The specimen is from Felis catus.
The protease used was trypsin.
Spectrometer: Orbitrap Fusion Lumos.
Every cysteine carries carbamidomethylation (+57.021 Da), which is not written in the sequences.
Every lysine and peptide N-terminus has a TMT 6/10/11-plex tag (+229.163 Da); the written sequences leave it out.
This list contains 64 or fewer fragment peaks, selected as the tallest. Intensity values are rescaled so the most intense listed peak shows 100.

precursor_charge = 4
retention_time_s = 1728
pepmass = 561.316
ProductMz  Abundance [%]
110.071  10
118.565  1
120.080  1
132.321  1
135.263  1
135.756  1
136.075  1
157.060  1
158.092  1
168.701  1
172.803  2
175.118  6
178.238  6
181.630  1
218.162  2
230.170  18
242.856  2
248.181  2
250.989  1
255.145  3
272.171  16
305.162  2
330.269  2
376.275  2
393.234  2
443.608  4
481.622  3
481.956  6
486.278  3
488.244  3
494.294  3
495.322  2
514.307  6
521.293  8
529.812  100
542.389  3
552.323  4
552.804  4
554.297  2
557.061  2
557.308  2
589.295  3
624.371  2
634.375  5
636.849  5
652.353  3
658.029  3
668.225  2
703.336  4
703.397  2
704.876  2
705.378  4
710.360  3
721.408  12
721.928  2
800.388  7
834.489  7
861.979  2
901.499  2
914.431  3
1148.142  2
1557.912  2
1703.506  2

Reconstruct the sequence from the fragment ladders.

Precursor: m/z 561.316; charge: 4+; neutral mass: 2241.235 Da.

Beginning at water plus a proton (19.018), read the y ions from the C-terminus:
y1 175.118: +156.100 = R
y2 272.171: +97.053 = P
y4 488.244: +216.073 = maybe D + T, or E + S; order not shown
y5 589.295: +101.051 = T
y6 703.336: +114.041 = N
y7 800.388: +97.052 = P
y8 914.431: +114.043 = N
The whole peptide (MH+) lies 1327.81 above the last y ion, matching unidentified residues

b series, read from the N-terminus, beginning at a proton (1.007):
b1 393.234: +392.227 = Y with the terminal +229.16
b2 521.293: +128.059 = Q
b3 634.375: +113.082 = L/I
b4 721.408: +87.033 = S
b5 834.489: +113.081 = L/I

From b 834.489, y 914.431 and the neutral mass: 494.33 = maybe H + K(+229.16); order not shown

From these steps alone: YQLSL[gap 494.33]NPNT[gap 216.073]PR. Leu and Ile weigh the same, so both are written L.

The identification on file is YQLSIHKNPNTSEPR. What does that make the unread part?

HK[TMT6plex] accounts for the 494.33 gap (calc. 494.317).
SE accounts for the 216.073 gap (calc. 216.075).
The whole peptide comes to 2241.227 Da, against 2241.235 measured.

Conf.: secure
Peak identities: 110.071: Imm-H | 136.075: Imm-Y | 158.092: y1-NH3 | 175.118: y1 | 230.170: tag ion | 255.145: y2-NH3 | 272.171: y2 | 393.234: b1 | 443.608: b7+++ | 481.622: b8+++ | 486.278: b6++ | 488.244: y4 | 521.293: b2 | 557.061: prec-NH3++++ | 557.308: prec-NH3++++ M+1 | 589.295: y5 | 634.375: b3 | 703.336: y6 | 703.397: b4-H2O | 704.876: y10++ | 721.408: b4 | 721.928: b8++ | 800.388: y7 | 834.489: b5 | 914.431: y8